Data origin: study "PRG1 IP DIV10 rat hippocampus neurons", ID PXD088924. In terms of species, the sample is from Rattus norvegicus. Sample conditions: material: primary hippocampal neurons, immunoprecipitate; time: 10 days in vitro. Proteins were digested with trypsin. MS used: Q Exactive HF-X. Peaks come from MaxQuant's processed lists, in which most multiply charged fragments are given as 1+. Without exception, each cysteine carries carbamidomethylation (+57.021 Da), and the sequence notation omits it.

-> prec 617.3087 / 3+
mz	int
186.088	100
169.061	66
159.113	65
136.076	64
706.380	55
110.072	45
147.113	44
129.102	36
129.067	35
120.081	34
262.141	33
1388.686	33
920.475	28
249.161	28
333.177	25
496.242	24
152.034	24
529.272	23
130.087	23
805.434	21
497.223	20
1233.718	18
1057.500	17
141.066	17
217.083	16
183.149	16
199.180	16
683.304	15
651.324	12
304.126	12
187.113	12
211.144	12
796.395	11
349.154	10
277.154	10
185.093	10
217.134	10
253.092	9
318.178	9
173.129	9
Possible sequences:
1) GQYISPFHDVPIYADK (prob. 0.99)
Calculated mass: 1848.9046 Da
Error: -0.2 ppm
Explained intensity: 71%
Backbone bonds with an ion: 12 of 15
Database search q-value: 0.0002
Source protein: inorganic diphosphatase (Ppa1, Q499R7)
Species: Rattus norvegicus
Measured neutral mass: 1848.904 Da
Residues the ladder does not order: G1-Q2, P6-F7, P11-I12
Fragment ions: 110.072: imm H | 120.081: imm F | 129.102: y1-H2O | 130.087: y1-NH3 | 136.076: imm Y | 147.113: y1 | 169.061: b2-NH3 | 183.149: internal PI-CO | 185.093: internal SP | 186.088: b2 | 211.144: internal PI | 249.161: internal YI-CO | 253.092: internal HD | 262.141: y2 | 277.154: internal YI | 333.177: y3 | 349.154: b3 | 496.242: y4 | 529.272: y9²⁺ | 651.324: y11²⁺ | 706.380: y6 | 805.434: y7 | 920.475: y8 | 1388.686: y12